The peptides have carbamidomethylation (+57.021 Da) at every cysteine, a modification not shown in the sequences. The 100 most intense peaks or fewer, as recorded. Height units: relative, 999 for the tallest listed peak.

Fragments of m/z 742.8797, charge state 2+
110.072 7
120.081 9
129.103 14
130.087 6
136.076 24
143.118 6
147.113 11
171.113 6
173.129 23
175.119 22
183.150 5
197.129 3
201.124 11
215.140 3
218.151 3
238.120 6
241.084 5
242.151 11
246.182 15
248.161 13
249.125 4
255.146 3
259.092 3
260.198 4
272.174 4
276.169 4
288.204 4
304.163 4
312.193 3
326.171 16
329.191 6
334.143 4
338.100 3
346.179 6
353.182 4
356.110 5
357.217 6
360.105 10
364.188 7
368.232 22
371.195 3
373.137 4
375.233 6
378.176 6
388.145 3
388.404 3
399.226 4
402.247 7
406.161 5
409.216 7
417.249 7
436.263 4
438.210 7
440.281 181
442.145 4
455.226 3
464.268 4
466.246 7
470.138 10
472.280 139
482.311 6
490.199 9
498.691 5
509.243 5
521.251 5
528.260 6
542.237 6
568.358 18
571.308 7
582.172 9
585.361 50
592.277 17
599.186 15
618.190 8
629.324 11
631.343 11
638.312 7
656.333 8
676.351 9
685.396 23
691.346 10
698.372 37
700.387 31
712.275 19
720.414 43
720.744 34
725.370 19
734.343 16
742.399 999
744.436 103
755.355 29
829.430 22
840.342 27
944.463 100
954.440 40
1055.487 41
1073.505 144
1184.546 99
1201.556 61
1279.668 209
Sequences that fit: {"GLIQEDEDLPEVK": "secure"}
Elemental formula: C64H105N15O25
Monoisotopic mass: 1483.7406 Da
Precursor error: +2.9 ppm
Explained intensity: 27%
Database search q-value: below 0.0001
Residues whose order the peaks leave open: G1-L2, P10-E11
What each peak is: 129.103 is y1-H2O, 130.087 is y1-NH3, 143.118 is a2, 147.113 is y1, 171.113 is b2, 246.182 is y2, 326.171 is internal DLP, 353.182 is internal IQE-H2O, 357.217 is y3-H2O, 360.105 is internal DED, 371.195 is internal IQE, 373.137 is internal QED, 472.280 is y4, 585.361 is y5, 592.277 is y10-H2O++, 638.312 is b6-H2O, 656.333 is b6, 700.387 is y6, 829.430 is y7, 944.463 is y8, 1055.487 is y9-H2O, 1073.505 is y9, 1184.546 is y10-NH3, 1201.556 is y10

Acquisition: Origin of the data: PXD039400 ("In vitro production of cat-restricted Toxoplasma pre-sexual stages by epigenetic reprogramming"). Species in the dataset: Homo sapiens and Toxoplasma gondii RH. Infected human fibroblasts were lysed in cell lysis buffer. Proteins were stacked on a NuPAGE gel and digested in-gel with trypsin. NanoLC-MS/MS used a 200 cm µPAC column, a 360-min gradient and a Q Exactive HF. Sample conditions: strain: RH AP2XII-1 mAID / AP2XI-2 mAID; material: infected human foreskin fibroblast cells; genotype: AP2XII-1 and AP2XI-2 conditional double knockdown (auxin-inducible degron); treatment: indole-3-acetic acid (AP2 depletion); time: 48 h; medium: DMEM with 10% fetal bovine serum. The protein sample was treated with trypsin for digestion. Spectra from Q Exactive HF.